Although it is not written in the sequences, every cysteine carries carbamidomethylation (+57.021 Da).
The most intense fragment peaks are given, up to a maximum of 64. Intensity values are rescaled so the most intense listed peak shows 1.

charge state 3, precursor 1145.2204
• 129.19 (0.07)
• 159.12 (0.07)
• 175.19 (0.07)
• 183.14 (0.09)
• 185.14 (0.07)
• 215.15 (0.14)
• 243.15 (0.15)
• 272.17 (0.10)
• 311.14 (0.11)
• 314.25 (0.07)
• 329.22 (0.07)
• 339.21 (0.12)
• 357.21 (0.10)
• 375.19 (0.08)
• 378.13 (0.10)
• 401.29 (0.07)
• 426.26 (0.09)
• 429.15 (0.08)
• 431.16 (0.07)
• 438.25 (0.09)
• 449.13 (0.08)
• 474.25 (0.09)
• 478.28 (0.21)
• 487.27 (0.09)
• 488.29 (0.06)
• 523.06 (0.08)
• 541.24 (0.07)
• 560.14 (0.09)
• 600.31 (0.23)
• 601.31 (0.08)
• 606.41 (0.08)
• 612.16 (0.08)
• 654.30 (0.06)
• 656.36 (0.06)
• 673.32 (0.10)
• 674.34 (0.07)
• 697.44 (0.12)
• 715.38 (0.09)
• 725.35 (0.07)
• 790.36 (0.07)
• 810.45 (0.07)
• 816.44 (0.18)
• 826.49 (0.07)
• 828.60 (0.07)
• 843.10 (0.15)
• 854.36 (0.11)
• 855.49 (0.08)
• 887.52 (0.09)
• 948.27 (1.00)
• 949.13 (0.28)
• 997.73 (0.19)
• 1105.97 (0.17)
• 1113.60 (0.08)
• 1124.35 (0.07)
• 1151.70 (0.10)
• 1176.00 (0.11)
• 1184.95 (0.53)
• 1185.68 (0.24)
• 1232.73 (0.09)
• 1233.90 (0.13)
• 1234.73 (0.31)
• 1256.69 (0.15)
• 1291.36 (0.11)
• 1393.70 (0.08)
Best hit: LEADDM(ox)YLVGTSEVPLAGYHADEILDLSAGPR
Est. probability: 99%
Calculated mass: 3432.6395 Da | Precursor error: -0.0 ppm | Intensity explained: 56% | Bond coverage: 20 of 31 | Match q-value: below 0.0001 | Protein: Serine--tRNA ligase (serS, A0R638) | Residues: 216-247 | Species: Mycolicibacterium smegmatis | Observed mass: 3432.639 Da
Fragment assignments: 948.27 = y18^2, 1184.95 = y23^2, 1185.68 = y11, 600.31 = y6, 997.73 = y19^2, 1105.97 = y21^2, 843.10 = y16^2, 1256.69 = y12, 243.15 = b2, 215.15 = a2, 697.44 = y7-18 or y13^2, 854.36 = b7, 311.14 = y3-18, 673.32 = b6-18, 272.17 = y2, 487.27 = y5, 715.38 = y7, 1393.70 = y13, 601.31 = y6 isotope, 855.49 = b7 isotope, 429.15 = b4, 401.29 = a4, 314.25 = b3, 810.45 = y8-18, 828.60 = y8, 790.36 = y23^3, 329.22 = y3, 175.19 = y1, 656.36 = b12^2

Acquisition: Sample species: Mycolicibacterium smegmatis. Sample details: material: whole cells; medium: Middlebrook 7H9; time: mid-exponential phase (OD600 0.8); genotype: nagA deletion mutant. Digested with trypsin. The measurements were made on Orbitrap Fusion. Fragment masses are of low resolution, good to about 0.5 m/z.